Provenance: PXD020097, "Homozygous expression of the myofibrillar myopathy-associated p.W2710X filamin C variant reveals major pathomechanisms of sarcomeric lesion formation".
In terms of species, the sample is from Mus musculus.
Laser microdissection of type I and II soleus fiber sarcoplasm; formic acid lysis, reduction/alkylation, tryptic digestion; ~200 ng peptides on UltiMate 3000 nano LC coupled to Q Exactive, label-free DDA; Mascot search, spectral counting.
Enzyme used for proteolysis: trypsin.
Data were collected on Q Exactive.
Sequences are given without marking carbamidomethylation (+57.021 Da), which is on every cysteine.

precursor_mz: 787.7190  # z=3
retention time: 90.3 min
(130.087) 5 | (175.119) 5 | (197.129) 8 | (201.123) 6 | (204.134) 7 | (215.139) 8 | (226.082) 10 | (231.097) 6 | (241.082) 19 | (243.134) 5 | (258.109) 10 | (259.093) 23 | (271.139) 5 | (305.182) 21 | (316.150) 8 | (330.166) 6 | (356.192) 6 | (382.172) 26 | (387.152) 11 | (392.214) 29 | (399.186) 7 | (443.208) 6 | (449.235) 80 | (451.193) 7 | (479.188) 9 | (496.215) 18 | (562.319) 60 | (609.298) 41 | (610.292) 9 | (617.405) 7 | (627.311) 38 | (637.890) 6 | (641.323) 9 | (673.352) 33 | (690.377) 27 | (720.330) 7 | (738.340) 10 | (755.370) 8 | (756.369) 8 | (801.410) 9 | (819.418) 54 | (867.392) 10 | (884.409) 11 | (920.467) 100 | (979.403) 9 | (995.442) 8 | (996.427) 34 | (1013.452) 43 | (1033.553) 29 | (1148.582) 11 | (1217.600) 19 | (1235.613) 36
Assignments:
y(2)	204.134
y(3)	305.182
y(4)	392.214
y(5)	449.235
y(6)	562.319
y(7)	690.377
y(8)	819.418
y(9)	920.467
y(10)	1033.553
y(11)	1148.582
y(12)	1235.613
b(5)	627.311
b(6)	755.370
b(7)	884.409
b(8)	1013.452
y(1)-NH3	130.087
y(7)-NH3	673.352
y(8)-H2O	801.410
y(12)-H2O	1217.600
b(2)-H2O	226.082
b(3)-H2O	382.172
b(4)-H2O	496.215
b(5)-H2O	609.298
b(6)-NH3	738.340
b(7)-NH3	867.392
b(8)-H2O	995.442
b(8)-NH3	996.427
int(LT-H2O)	197.129
int(IS)	201.123
int(LT)	215.139
int(TE)	231.097
int(EE-H2O)	241.082
int(EI)	243.134
int(QE)	258.109
int(EE)	259.093
int(NK[Formyl])	271.139
int(ISD)	316.150
int(EIS)	330.166
int(NLQ)	356.192
int(QEE)	387.152
Assignment: ENK[Formyl]NLQEEISDLTEQLGSTGK
Assignment confidence: fair
Other contenders: [Formyl]-ENKNLQEEISDLTEQLGSTGK - speculative
The peaks do not settle the modification site.
Source protein: Myosin-7 (Myh7, Q91Z83) | Location: 1501-1521